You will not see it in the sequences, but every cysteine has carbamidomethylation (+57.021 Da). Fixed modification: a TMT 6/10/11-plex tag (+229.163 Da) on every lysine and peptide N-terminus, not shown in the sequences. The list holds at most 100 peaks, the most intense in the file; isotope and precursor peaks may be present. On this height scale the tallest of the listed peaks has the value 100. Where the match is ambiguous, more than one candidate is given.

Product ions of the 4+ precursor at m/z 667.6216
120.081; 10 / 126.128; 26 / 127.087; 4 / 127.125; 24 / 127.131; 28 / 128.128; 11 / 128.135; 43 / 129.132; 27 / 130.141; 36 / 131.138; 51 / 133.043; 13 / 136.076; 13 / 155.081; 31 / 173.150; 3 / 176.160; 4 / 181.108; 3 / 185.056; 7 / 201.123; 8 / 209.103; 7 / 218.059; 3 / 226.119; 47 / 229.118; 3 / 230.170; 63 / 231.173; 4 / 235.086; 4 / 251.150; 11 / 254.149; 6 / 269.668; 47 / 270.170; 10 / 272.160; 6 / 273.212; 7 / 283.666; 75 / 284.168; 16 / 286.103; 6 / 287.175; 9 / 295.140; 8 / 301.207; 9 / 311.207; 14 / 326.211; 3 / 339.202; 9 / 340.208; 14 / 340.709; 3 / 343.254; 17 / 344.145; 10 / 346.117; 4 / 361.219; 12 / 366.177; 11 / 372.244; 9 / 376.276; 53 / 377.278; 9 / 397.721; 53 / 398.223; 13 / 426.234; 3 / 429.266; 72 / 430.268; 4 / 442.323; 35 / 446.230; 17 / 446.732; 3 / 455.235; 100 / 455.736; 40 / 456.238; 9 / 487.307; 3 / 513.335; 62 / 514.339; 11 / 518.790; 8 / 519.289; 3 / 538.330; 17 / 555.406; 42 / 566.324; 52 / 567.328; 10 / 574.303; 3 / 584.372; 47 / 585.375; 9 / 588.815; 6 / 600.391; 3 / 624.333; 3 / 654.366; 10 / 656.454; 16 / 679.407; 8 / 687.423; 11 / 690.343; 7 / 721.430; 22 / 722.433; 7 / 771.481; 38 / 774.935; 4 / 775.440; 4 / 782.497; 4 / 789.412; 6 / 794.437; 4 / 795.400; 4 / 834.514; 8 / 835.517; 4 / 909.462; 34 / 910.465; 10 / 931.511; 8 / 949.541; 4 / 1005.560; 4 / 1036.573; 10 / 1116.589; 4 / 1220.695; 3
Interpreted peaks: [(455.24, "b7++"), (283.67, "b4++"), (429.27, "b3+"), (230.17, "whole tag"), (513.34, "y2+"), (376.28, "y1+"), (397.72, "b6++"), (566.32, "b4+"), (131.14, "reporter ion"), (226.12, "internal PGA"), (584.37, "y3+"), (128.14, "reporter ion"), (455.74, "b7++ isotope"), (130.14, "reporter ion"), (909.46, "b7+"), (155.08, "internal PG"), (127.13, "reporter ion"), (129.13, "reporter ion"), (126.13, "reporter ion"), (127.13, "reporter ion"), (721.43, "y4+"), (538.33, "a4+"), (446.23, "b7-H2O++"), (284.17, "b4++ isotope"), (340.21, "b5++"), (398.22, "b6++ isotope"), (361.22, "y4++"), (514.34, "y2+ isotope"), (128.13, "reporter ion"), (366.18, "internal HLD"), (251.15, "internal HL"), (910.47, "b7+ isotope"), (654.37, "y10++"), (1036.57, "y7+"), (344.15, "internal LDD"), (567.33, "b4+ isotope"), (372.24, "b2+"), (585.38, "y3+ isotope"), (301.21, "b1+"), (456.24, "b7++ 2nd isotope"), (339.20, "internal LPGA"), (377.28, "y1+ isotope"), (518.79, "y7++"), (679.41, "b5+"), (834.51, "y5+"), (201.12, "internal LS"), (209.10, "internal HA"), (722.43, "y4+ isotope"), (273.21, "a1+"), (588.82, "b10++"), (272.16, "internal ALS"), (254.15, "internal ALS-H2O"), (949.54, "y6+"), (835.52, "y5+ isotope"), (775.44, "y13++ isotope"), (430.27, "b3+ isotope"), (794.44, "b6+"), (774.94, "y13++"), (127.09, "internal PG-CO"), (231.17, "whole tag isotope"), (426.23, "internal PGALS"), (1220.70, "y9+"), (229.12, "internal LD"), (446.73, "b7-H2O++ isotope"), (519.29, "y7++ isotope"), (181.11, "internal HA-CO"), (624.33, "b11++"), (340.71, "b5++ isotope")]
Possible identities:
1) AAGHLDDLPGALSALSDLHAHK [0.99]
Modifications: only the fixed ones | Elemental formula: C112[13C]8H193N31[15N]2O35 | Calculated mass: 2666.4546 Da | Precursor error: +1.0 ppm | Matched intensity: 79% | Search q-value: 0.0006 | Peptide ends: one end was not made by the enzyme | Order not fixed by the main ion series: L8-P9, A14-L15

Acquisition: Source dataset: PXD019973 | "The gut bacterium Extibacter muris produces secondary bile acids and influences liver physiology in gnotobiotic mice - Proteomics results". The sample is from Mus musculus. Sample conditions: material: liver. Proteins were proteolysed with trypsin. Spectra from Q Exactive HF.